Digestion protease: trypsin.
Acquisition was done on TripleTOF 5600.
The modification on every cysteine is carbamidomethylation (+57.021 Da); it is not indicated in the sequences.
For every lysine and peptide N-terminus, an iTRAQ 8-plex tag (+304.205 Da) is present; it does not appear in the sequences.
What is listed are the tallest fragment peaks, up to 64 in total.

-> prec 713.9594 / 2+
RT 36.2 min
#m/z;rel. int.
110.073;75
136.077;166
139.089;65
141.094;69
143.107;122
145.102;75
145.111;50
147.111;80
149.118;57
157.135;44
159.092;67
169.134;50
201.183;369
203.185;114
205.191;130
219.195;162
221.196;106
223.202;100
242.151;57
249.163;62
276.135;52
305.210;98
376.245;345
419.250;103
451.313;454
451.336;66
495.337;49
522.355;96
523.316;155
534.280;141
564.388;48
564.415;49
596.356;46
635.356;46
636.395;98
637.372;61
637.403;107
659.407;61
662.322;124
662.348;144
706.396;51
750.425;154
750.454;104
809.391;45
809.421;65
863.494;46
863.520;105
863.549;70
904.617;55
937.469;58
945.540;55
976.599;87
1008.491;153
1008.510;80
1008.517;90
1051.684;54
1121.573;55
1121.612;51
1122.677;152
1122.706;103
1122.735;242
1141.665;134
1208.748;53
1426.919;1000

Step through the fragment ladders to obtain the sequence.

Precursor (2+) at m/z 713.9594: neutral mass 1425.904 Da.

y series, C-terminal residue first, counted from water plus a proton (19.018):
y1 451.313: +432.295 = K(+304.21)
y2 564.388: +113.075 = L/I
y? 904.617: +340.229 = residues not identified by this step
y? 1051.684: +147.067 = F
Last y ion to whole peptide (MH+): 375.23 = A with the terminal +304.21

The b ions, taken from the N-terminus, build up from a proton (1.007):
b1 376.245: +375.238 = A with the terminal +304.21
b2 523.316: +147.071 = F
b3 636.395: +113.079 = L/I
b4 750.425: +114.030 = N
b5 863.520: +113.095 = L/I
b6 976.599: +113.079 = L/I
Mass difference, last b ion to MH+ minus H2O: 432.30 = K(+304.21)

Peptide match AFLNLLK; calc. mass 1425.917 Da. The steps do not tell L from I, so the letters chosen there are not shown by the ladders.

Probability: 99%
Assignments:
451.313,y1
564.388,y2
904.617,y5
1051.684,y6
376.245,b1
523.316,b2
636.395,b3
750.425,b4
863.520,b5
976.599,b6
305.210,tag ion